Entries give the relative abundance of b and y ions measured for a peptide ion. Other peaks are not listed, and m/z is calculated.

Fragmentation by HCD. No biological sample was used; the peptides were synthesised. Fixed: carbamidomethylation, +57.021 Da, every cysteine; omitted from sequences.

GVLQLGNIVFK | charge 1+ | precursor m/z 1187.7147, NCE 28
m/z 270.181; h 11.1; label b3+
m/z 294.181; h 9.5; label y2+
m/z 393.250; h 8.7; label y3+
m/z 398.240; h 28.9; label b4+
m/z 506.334; h 22.1; label y4+
m/z 511.324; h 22.5; label b5+
m/z 568.345; h 14.7; label b6+
m/z 620.377; h 22.6; label y5+
m/z 677.398; h 73.6; label y6+
m/z 682.388; h 35.9; label b7+
m/z 790.482; h 62.1; label y7+
m/z 795.472; h 100.0; label b8+
m/z 894.541; h 62.8; label b9+
m/z 918.541; h 27.1; label y8+
m/z 1031.625; h 28.9; label y9+
m/z 1041.609; h 29.3; label b10+

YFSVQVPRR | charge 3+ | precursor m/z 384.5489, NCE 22
m/z 175.119; h 1.2; label y1+
m/z 214.640; h 0.2; label y3++
m/z 264.174; h 0.4; label y4++
m/z 311.139; h 3.9; label b2+
m/z 328.204; h 2.2; label y5++
m/z 331.220; h 0.1; label y2+
m/z 377.738; h 3.9; label y6++
m/z 398.171; h 0.3; label b3+
m/z 421.254; h 100.0; label y7++
m/z 428.273; h 1.7; label y3+
m/z 494.788; h 50.1; label y8++
m/z 527.341; h 0.4; label y4+
m/z 655.400; h 0.6; label y5+

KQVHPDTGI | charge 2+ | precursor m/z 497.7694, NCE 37
m/z 132.102; h 36.0; label y1+
m/z 189.123; h 39.6; label y2+
m/z 247.148; h 3.0; label b4++
m/z 257.161; h 8.3; label b2+
m/z 290.171; h 27.1; label y3+
m/z 295.674; h 2.3; label b5++
m/z 353.188; h 38.6; label b6++
m/z 356.229; h 14.5; label b3+
m/z 403.711; h 3.1; label b7++
m/z 405.198; h 6.0; label y4+
m/z 432.222; h 8.6; label b8++
m/z 493.288; h 100.0; label b4+
m/z 502.251; h 66.2; label y5+
m/z 590.341; h 3.6; label b5+
m/z 639.310; h 12.0; label y6+
m/z 705.368; h 16.9; label b6+
m/z 738.378; h 5.0; label y7+
m/z 806.416; h 2.9; label b7+
m/z 863.437; h 13.6; label b8+
m/z 866.437; h 5.9; label y8+

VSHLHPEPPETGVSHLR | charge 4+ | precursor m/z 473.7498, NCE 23
m/z 175.119; h 0.9; label y1+
m/z 187.108; h 7.4; label b2+
m/z 213.135; h 1.8; label y3++
m/z 256.651; h 13.5; label y4++
m/z 257.149; h 1.9; label y7+++
m/z 287.658; h 1.6; label b5++
m/z 288.203; h 2.7; label y2+
m/z 306.185; h 3.0; label y5++
m/z 324.167; h 4.9; label b3+
m/z 334.696; h 4.9; label y6++
m/z 364.865; h 42.0; label y10+++
m/z 385.219; h 7.8; label y7++
m/z 400.706; h 42.3; label b7++
m/z 425.262; h 6.5; label y3+
m/z 437.251; h 3.6; label b4+
m/z 440.230; h 68.7; label y12+++
m/z 449.233; h 25.5; label b8++
m/z 449.741; h 3.1; label y8++
m/z 497.759; h 1.1; label b9++
m/z 498.267; h 8.1; label y9++
m/z 512.294; h 27.9; label y4+
m/z 523.611; h 7.3; label y14+++
m/z 546.793; h 100.0; label y10++
m/z 562.280; h 12.0; label b10++
m/z 569.297; h 26.9; label y15+++
m/z 574.310; h 31.8; label b5+
m/z 598.308; h 45.3; label y16+++
m/z 611.362; h 4.0; label y5+
m/z 612.804; h 1.2; label b11++
m/z 641.315; h 18.6; label b12++
m/z 659.841; h 5.7; label y12++
m/z 668.384; h 5.0; label y6+
m/z 690.849; h 3.8; label b13++
m/z 728.371; h 1.9; label y13++
m/z 734.365; h 1.1; label b14++
m/z 769.432; h 3.3; label y7+
m/z 800.405; h 12.6; label b7+
m/z 898.474; h 0.9; label y8+